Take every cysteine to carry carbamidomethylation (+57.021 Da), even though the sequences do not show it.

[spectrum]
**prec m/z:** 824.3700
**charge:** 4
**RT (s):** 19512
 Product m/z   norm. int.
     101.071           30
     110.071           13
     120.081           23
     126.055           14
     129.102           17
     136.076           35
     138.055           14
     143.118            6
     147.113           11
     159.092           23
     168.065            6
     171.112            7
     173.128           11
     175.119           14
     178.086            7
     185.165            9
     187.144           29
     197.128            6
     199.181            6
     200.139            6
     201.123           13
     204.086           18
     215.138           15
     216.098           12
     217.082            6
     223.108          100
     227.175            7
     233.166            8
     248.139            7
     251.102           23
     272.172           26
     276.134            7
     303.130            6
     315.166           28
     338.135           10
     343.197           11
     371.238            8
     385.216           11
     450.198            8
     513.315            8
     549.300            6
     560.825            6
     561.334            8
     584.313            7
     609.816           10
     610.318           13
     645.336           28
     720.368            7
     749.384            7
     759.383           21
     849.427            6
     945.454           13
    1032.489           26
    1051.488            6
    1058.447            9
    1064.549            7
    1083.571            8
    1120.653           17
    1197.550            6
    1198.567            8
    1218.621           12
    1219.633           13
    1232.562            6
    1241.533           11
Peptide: SYSSQFLDTYDAHNMSVDTVSWNPYHTK at M+1 [high, 90%]
Chemical formula: C146H205N37O49S; Source protein: Dynein axonemal intermediate chain 1 (DNAI1, Q9UI46); Location: 527-554; Taxon: Homo sapiens; Residues whose order the peaks leave open: S1-Y2, S4-Y10, D11-V20, P24-Y25, H26-T27
Labelled peaks: 101.071: imm(Q), 110.071: imm(H), 120.081: imm(F), 129.102: y1-H2O, 136.076: imm(Y), 147.113: y1, 159.092: imm(W), 223.108: a2, 251.102: b2, 303.130: int SSQ, 338.135: b3, 385.216: y3, 450.198: int SSQF, 645.336: y5, 759.383: y6, 945.454: y7, 1032.489: y8, 1051.488: y18²⁺

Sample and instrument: Sample: Homo sapiens. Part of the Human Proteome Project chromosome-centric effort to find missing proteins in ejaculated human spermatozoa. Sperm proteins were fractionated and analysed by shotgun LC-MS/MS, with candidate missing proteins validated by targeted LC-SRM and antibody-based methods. Conditions of this sample: material: ejaculated spermatozoa. The proteins were cleaved with trypsin. Note that fragmentation was by HCD.